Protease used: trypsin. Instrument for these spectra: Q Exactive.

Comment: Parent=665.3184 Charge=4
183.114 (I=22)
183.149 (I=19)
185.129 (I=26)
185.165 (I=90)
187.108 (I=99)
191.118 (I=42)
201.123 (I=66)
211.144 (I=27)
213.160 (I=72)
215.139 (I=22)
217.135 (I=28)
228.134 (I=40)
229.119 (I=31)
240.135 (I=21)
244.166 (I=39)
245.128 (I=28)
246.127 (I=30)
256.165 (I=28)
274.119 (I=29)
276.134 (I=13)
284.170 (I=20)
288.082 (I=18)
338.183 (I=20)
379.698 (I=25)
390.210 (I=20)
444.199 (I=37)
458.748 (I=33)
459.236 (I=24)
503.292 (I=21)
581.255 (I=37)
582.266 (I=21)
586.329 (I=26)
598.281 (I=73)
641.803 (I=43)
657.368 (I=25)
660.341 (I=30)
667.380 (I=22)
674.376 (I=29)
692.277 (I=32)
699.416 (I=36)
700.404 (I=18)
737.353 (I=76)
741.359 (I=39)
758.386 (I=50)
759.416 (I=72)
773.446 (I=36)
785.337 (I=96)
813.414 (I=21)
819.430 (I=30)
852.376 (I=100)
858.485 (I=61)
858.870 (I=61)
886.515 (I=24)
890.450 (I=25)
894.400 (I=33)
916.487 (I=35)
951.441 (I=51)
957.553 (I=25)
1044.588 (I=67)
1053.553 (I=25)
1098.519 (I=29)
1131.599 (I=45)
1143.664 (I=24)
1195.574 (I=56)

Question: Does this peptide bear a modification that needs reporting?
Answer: Yes, record carbamidomethylation on C7 and carbamidomethylation on C22.

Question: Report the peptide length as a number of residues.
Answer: 24 residues long.

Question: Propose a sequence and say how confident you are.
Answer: LVLNSAC(cam)LAFGDDSPFVDGVHC(cam)HK
Confidence: 99%

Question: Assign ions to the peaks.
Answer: 185.165: a2, 213.160: b2, 276.134: int(AFG), 284.170: y2, 288.082: int(GDD), 444.199: y3, 581.255: y4, 598.281: y10++, 641.803: y11++, 737.353: y6, 741.359: b7-NH3, 758.386: b7, 785.337: y14++, 852.376: y7, 858.870: y15++, 894.400: y16++, 951.441: y8, 1098.519: y9, 1195.574: y10

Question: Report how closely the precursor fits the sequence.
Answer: Error in ppm: +3.0 (calculated m/z 665.3164).